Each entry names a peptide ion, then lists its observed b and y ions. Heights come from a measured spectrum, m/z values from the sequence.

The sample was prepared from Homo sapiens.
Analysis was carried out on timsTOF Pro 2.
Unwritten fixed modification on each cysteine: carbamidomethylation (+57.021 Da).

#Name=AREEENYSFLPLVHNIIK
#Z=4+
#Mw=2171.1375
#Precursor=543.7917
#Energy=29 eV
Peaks
357.188,215 b3
373.281,439 y3
467.298,999 y8++
486.231,205 b4
487.324,336 y4
490.209,551 b8++
523.840,710 y9++
597.374,803 y10++
615.273,756 b5
624.383,579 y5
640.890,355 y11++
722.422,458 y12++
723.451,570 y6
729.316,607 b6
779.443,439 y13++
836.535,439 y7
892.380,420 b7
933.588,392 y8
979.412,224 b8

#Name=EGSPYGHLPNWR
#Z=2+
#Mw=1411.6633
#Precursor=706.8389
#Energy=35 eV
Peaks
274.103,514 b3
361.198,310 y2
572.294,999 y4
591.241,340 b6
685.378,485 y5
728.300,242 b7
822.437,437 y6
841.384,718 b8
879.458,369 y7
938.437,291 b9
1042.522,107 y8
1139.574,97 y9

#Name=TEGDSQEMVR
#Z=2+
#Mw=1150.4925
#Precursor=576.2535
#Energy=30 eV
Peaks
231.098,472 b2
403.146,672 b4
490.178,418 b5
534.270,490 y4
662.329,854 y5
749.361,999 y6
921.409,490 y8

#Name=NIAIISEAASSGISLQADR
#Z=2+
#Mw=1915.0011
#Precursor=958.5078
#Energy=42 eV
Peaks
228.134,732 b2
290.146,128 y2
299.171,964 b3
361.183,697 y3
412.255,999 b4
489.242,197 y4
525.340,639 b5
602.326,116 y5
612.372,697 b6
689.358,767 y6
741.414,128 b7
802.442,279 y7
812.451,430 b8
859.463,290 y8
883.488,279 b9
946.495,116 y9
970.520,116 b10
1033.527,593 y10
1057.552,139 b11
1104.564,325 y11
1175.601,488 y12
1227.658,349 b13
1391.676,116 y14